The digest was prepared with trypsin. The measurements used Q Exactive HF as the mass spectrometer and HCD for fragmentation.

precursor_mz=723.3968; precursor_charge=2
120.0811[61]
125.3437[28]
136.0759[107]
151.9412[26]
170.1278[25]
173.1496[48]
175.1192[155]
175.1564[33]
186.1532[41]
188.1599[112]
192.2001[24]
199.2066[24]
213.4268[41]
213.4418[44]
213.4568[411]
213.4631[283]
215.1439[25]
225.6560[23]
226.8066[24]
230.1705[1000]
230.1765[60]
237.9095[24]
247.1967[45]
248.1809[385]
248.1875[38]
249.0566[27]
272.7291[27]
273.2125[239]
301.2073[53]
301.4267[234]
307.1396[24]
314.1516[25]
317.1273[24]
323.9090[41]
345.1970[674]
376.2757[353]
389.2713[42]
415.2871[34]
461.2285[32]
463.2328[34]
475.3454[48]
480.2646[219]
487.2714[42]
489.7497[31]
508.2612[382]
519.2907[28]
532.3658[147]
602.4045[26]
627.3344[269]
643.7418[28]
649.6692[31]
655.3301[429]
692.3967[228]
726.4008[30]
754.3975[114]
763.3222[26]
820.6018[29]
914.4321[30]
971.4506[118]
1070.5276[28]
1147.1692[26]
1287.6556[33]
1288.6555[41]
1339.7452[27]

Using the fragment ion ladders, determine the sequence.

Precursor (2+) at m/z 723.3968: neutral mass 1444.779 Da.

In the y series, reading runs from the C-terminus and begins at water plus a proton (19.018):
y1 376.2757: +357.2579 = K(+229.16)
y2 475.3454: +99.0697 = V
y3 532.3658: +57.0204 = G
y4 692.3967: +160.0309 = C(+57.02)
Gap from the last y ion to MH+: 753.39 = an unassigned stretch

b ions read from the N-terminal end; the starting point is a proton (1.007):
b1 345.1970: +344.1897 = D with the terminal +229.16
b2 508.2612: +163.0642 = Y
b3 655.3301: +147.0689 = F
b4 754.3975: +99.0674 = V
b5 914.4321: +160.0346 = C(+57.02)
b6 971.4506: +57.0185 = G
b7 1070.5276: +99.0770 = V
Remainder from the last b ion to MH+ minus water: 357.25 = K(+229.16)

The peptide that matches is (+229.16)-DYFVC(+57.02)GVK(+229.16), with a calculated mass of 1444.779 Da.

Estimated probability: 0.99
Ions assigned:
120.0811: imm. F
136.0759: imm. Y
230.1705: intact tag
317.1273: int(VC(+57.02)G)
345.1970: b(1)
376.2757: y(1)
475.3454: y(2)
480.2646: a(2)
508.2612: b(2)
532.3658: y(3)
627.3344: a(3)
655.3301: b(3)
692.3967: y(4)
726.4008: a(4)
754.3975: b(4)
914.4321: b(5)
971.4506: b(6)
1070.5276: b(7)